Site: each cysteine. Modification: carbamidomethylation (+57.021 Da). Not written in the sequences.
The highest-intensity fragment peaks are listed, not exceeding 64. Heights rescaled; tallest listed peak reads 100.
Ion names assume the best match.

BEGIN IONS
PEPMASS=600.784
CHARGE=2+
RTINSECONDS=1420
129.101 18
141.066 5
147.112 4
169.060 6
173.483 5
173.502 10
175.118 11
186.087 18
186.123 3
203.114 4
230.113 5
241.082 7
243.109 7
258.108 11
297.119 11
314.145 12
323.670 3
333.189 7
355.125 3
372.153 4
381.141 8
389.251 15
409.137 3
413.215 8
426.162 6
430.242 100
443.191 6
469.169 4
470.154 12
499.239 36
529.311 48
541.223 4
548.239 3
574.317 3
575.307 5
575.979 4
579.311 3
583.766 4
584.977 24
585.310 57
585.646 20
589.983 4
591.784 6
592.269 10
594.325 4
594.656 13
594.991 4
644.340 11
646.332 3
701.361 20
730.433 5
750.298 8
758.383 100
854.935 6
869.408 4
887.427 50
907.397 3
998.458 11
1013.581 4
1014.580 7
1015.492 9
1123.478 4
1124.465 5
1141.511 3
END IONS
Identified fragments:
mz,ion
175.118,y1+
333.189,y3+
430.242,y4+
529.311,y5+
644.340,y6+
701.361,y7+
758.383,y8+
887.427,y9+
1015.492,y10+
186.087,b2+
314.145,b3+
443.191,b4+
413.215,y4-NH3+
869.408,y9-H2O+
998.458,y10-NH3+
499.239,y10-H2O++
169.060,b2-NH3+
297.119,b3-NH3+
426.162,b4-NH3+
907.397,b10-H2O+
591.784,parent-H2O++
592.269,parent-NH3++
230.113,QE-CO internal
243.109,NQ internal
258.108,QE internal
372.153,NQE internal
Possible identities:
1. ANQEGGDVPGTR 0.99
Modified residues: none
Share of listed intensity explained: 63%
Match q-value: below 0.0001
Protein: Low density lipoprotein receptor adapter protein 1 (Ldlrap1, Q8C142)
Residues: 184-195
Species: Mus musculus
Stretches of unproven order: A1-N2, G10-T11

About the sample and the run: The sample was obtained from Mus musculus. Proteins were digested with trypsin. Spectra were acquired by HCD fragmentation; the instrument was Orbitrap Fusion Lumos.